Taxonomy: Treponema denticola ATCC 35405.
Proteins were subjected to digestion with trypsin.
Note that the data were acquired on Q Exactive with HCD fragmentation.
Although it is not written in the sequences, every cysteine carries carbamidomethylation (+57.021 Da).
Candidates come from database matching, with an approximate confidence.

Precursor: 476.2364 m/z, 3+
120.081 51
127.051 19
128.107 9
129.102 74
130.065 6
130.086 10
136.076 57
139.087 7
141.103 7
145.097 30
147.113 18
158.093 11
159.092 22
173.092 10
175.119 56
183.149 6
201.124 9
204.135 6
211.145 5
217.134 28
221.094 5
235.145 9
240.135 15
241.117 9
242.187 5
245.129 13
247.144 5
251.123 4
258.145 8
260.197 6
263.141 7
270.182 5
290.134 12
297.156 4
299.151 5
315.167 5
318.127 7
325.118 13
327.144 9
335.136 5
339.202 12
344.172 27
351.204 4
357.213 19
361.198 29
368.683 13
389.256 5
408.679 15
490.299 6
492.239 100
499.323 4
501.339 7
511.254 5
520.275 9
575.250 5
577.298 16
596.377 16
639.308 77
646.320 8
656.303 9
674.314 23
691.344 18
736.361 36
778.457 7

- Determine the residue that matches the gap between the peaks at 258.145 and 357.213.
  The spacing of 99.068 matches valine (V), whose residue mass is 99.068.

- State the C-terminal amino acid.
  R, arginine.

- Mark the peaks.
  175.119 is y1 +R, 361.198 is y2 +W, 492.239 is y3 +M, 639.308 is y4 +F, 736.361 is y5 +P, 368.683 is y5++, 258.145 is b2 +KE, 357.213 is b3 +V, 520.275 is b4 +Y, 577.298 is b5 +G, 691.344 is b6 +N, 158.093 is y1-NH3, 344.172 is y2-NH3, 240.135 is b2-H2O, 241.117 is b2-NH3, 339.202 is b3-H2O, 674.314 is b6-NH3, 217.134 is int. PF-CO, 221.094 is int. YG, 235.145 is int. VY-CO, 245.129 is int. PF, 263.141 is int. VY, 290.134 is int. MW-CO, 318.127 is int. MW, 335.136 is int. YGN, 120.081 is F immonium, 136.076 is Y immonium, 159.092 is W immonium

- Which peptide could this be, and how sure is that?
  KEVYGNPFMWR 99%

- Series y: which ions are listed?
  y1, y2, y3, y4 and y5.

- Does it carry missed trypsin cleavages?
  Count: 1. Location: after K1.

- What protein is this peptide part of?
  Treponemal membrane protein, putative (TDE_2433, Q73JI5), residues 174 to 184.